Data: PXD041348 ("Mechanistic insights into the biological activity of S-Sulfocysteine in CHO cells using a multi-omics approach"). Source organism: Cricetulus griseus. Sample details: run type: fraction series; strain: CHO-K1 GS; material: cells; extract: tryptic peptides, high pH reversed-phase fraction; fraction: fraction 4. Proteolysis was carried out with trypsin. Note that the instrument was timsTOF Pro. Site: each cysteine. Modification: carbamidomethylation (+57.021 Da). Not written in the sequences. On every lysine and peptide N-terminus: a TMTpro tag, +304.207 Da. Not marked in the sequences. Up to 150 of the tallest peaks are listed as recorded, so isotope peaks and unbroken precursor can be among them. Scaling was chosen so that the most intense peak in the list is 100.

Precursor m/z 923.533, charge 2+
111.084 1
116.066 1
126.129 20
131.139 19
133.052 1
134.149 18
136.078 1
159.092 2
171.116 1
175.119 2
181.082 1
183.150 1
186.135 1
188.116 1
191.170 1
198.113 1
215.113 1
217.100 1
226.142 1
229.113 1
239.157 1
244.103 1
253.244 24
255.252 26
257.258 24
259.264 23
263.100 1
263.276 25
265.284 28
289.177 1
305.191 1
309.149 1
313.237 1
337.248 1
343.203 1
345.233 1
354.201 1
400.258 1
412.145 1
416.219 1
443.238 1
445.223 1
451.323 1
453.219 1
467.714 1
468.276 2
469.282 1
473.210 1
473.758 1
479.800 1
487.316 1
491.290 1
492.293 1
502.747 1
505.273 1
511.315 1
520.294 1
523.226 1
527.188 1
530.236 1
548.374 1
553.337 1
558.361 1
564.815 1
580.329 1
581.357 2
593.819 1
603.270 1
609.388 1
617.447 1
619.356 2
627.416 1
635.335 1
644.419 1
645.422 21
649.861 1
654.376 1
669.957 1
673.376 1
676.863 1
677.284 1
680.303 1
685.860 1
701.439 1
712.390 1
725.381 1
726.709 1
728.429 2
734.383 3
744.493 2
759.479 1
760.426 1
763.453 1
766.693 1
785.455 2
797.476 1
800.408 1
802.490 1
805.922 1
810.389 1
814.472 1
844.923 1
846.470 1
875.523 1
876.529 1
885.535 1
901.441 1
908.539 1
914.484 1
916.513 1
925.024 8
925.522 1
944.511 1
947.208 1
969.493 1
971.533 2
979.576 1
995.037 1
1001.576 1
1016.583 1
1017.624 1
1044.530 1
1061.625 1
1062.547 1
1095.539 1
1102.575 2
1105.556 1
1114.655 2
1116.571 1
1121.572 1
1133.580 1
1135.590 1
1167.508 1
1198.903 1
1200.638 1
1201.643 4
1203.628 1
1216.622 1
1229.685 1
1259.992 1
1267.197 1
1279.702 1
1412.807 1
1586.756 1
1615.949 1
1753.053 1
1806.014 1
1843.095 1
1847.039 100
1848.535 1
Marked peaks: 451.323 y1 +K | 548.374 y2 +P | 645.422 y3 +P | 744.493 y4 +V | 875.523 y5 +M | 1061.625 y6 +W | 468.276 b1 +Y | 581.357 b2 +L | 728.429 b3 +F | 785.455 b4 +G | 971.533 b5 +W | 1102.575 b6 +M | 1201.643 b7 +V | 627.416 y3-18 | 136.078 immonium Y | 159.092 immonium W | 126.129 tag reporter | 131.139 tag reporter | 134.149 tag reporter | 469.282 b1+i | 876.529 y5+i
Matches:
1. YLFGWMVPPK 90%
Chemical formula: C79[13C]14H138N14[15N]4O18S; Theoretical neutral mass: 1845.0508 Da; Intensity explained: 24%; Backbone bonds with an ion: 9 of 9; Source protein: Delta(24)-sterol reductase (Dhcr24, A0A8C2N0T1); Position in protein: 353-362; Taxon: Cricetulus griseus; Neutral mass: 1845.051 Da; Stretches of unproven order: none